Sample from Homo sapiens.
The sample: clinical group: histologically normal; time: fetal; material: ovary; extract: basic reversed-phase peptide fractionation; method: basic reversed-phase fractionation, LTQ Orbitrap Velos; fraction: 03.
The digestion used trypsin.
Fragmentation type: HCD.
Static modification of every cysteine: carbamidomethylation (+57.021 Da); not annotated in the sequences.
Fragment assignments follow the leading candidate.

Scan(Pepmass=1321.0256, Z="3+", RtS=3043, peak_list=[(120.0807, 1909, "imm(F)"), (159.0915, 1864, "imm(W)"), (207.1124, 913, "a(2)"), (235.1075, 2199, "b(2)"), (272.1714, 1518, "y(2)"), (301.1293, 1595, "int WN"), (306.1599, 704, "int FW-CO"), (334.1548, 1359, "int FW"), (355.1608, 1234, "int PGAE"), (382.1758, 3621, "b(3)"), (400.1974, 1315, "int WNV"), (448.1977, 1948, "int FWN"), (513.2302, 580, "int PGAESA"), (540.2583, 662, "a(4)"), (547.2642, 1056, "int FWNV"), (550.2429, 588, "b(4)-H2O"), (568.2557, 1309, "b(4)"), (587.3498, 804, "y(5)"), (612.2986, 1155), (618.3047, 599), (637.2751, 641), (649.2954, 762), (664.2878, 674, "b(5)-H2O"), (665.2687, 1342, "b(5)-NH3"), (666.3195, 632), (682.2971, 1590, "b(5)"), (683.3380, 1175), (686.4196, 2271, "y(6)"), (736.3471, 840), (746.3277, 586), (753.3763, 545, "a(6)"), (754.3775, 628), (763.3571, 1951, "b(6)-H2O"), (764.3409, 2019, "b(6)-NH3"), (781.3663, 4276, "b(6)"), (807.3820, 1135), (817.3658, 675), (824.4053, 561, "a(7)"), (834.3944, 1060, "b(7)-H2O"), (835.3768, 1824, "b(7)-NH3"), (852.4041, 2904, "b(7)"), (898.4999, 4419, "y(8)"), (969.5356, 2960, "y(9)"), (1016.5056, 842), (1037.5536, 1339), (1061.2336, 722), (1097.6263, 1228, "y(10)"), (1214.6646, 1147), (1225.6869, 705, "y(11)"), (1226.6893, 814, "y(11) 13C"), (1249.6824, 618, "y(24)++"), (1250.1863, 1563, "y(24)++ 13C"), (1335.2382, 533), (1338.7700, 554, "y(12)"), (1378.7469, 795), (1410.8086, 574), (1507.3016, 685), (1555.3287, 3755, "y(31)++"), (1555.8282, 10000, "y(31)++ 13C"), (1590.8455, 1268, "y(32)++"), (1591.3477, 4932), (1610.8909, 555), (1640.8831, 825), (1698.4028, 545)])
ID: SFFWNVAPGAESAVASFVTQLAAAEALQKAPDVTTLPR
Estimated confidence: probable
Modifications: none
Error: +3.2 ppm
Backbone bonds with an ion: 15 of 37
Protein: Nicastrin (NCSTN, Q92542)
Measured neutral mass: 3960.055 Da